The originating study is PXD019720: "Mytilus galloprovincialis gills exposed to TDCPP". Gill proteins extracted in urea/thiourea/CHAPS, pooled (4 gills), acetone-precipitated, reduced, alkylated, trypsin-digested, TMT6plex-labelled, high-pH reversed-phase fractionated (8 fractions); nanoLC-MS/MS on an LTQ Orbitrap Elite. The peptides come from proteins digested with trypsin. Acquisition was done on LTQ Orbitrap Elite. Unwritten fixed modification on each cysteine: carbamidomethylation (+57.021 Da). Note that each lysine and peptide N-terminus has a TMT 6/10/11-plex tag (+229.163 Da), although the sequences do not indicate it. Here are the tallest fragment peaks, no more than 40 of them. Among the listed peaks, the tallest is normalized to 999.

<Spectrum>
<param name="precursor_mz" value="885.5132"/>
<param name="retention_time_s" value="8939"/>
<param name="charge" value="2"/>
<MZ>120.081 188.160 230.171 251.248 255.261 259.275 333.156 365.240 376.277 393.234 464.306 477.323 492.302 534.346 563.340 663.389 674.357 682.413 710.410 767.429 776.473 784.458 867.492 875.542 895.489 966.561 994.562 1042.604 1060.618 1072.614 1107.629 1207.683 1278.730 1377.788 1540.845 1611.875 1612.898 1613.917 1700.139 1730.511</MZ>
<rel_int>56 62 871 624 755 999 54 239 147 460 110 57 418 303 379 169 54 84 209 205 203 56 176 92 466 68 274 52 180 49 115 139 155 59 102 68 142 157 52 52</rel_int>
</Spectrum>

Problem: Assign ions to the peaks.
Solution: 376.28 y1 +K, 477.32 y2 +T, 534.35 y3 +G, 663.39 y4 +E, 776.47 y5 +I, 875.54 y6 +V, 1060.62 y8 +GQ, 1207.68 y9 +F, 1278.73 y10 +A, 1377.79 y11 +V, 393.23 b1 +Y, 492.30 b2 +V, 563.34 b3 +A, 710.41 b4 +F, 767.43 b5 +G, 895.49 b6 +Q, 994.56 b7 +V, 1042.60 y8-H2O, 365.24 a1, 464.31 a2, 682.41 a4, 867.49 a6, 966.56 a7, 333.16 FGQ internal, 120.08 imm(F), 230.17 intact tag

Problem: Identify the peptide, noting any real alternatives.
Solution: YVAFGQVIEGTK
Estimated confidence: 0.99

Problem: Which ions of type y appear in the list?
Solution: y1, y2, y3, y4, y5, y6, y8, y9, y10 and y11.

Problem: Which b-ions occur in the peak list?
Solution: b1, b2, b3, b4, b5, b6 and b7.

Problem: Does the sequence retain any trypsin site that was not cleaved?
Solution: Missed sites: 0.

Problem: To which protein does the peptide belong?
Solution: Peptidyl-prolyl cis-trans isomerase-like 6 (MGAL_10B087508, A0A8B6E5K7), residues 264 to 275 (shared; other genes: 1).